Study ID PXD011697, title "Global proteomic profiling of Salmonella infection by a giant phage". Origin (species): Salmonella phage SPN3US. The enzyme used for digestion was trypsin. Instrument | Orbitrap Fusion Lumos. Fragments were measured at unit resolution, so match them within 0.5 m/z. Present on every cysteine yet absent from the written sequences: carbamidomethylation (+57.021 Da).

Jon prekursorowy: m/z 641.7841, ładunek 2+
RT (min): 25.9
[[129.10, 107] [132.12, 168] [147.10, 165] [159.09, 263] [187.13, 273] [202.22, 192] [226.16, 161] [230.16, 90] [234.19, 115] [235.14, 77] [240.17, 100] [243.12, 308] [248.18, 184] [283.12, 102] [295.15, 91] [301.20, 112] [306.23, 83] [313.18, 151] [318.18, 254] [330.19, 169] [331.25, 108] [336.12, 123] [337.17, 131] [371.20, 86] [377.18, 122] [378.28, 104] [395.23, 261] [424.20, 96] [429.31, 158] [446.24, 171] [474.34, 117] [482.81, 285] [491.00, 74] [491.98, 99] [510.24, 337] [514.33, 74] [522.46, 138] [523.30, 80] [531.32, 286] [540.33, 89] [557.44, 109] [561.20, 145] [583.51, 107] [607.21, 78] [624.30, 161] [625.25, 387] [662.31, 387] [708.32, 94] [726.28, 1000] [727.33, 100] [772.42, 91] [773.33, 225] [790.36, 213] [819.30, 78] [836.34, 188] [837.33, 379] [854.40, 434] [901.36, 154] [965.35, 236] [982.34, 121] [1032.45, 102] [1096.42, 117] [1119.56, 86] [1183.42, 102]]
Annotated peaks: 129.10 y1-H2O, 147.10 y1, 159.09 a2, 187.13 b2, 230.16 y2-H2O, 248.18 y2, 283.12 b3-H2O, 301.20 b3, 313.18 y5^2, 377.18 y3-H2O, 395.23 y3, 429.31 b4, 491.98 y8^2, 510.24 y4, 607.21 y5-H2O, 625.25 y5, 708.32 y6-H2O, 726.28 y6, 727.33 y6 iso1, 773.33 b7, 836.34 y7-H2O, 837.33 y7-NH3, 854.40 y7, 982.34 y8, 1096.42 y9, 1183.42 y10
Sequence: VSNQQTDDM[+15.9949]TK (confidence 99%)
Molecular formula: C49H83N15O23S
Precursor error: +2.3 ppm
Share of listed intensity explained: 50%
Neutral mass: 1281.554 Da
Stretches of unproven order: none